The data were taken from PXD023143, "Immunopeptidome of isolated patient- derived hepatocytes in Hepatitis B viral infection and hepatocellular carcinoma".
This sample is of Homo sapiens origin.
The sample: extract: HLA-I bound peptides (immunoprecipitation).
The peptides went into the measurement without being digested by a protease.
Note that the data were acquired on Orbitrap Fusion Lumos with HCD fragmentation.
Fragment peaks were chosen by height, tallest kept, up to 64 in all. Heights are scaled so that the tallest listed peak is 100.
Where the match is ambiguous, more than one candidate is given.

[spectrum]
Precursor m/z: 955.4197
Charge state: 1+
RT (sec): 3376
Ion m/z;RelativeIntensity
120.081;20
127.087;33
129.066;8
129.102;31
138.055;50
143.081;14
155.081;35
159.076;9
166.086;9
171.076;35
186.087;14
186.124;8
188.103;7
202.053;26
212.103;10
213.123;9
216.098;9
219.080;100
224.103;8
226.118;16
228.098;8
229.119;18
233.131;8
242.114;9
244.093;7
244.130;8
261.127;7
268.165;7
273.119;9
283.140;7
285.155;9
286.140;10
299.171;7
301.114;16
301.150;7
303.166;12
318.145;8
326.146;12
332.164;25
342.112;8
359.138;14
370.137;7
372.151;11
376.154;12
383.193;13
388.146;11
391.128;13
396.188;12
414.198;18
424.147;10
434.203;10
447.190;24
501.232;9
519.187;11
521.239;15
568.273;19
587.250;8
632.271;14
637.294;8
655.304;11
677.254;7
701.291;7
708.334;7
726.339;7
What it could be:
* AM[Oxidation]IDGQSAF (firm)
Formula: C40H62N10O15S
Theoretical neutral mass: 954.4117 Da
Share of listed intensity explained: 41%
Bonds covered: 5 of 8
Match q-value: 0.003
Source protein: YTH domain-containing family protein 2 (YTHDF2, Q9Y5A9)
Location: 163-171
Neutral mass: 954.412 Da
Order taken from the database: A1-M2, G5-Q6, S7-A8
Fragment annotation: 219.080 b2, 155.081 b2-CH4SO, 332.164 b3, 447.190 b4, 120.081 imm F, 568.273 b6-CH4SO, 414.198 internal IDGQ, 301.114 internal DGQ, 632.271 b6, 383.193 b4-CH4SO, 376.154 internal M[Oxidation]ID, 655.304 b7-CH4SO, 388.146 internal DGQS, 434.203 y4-H2O, 286.140 internal IDG, 273.119 internal GQS, 166.086 y1, 701.291 b7-H2O, 726.339 b8-CH4SO, 268.165 b3-CH4SO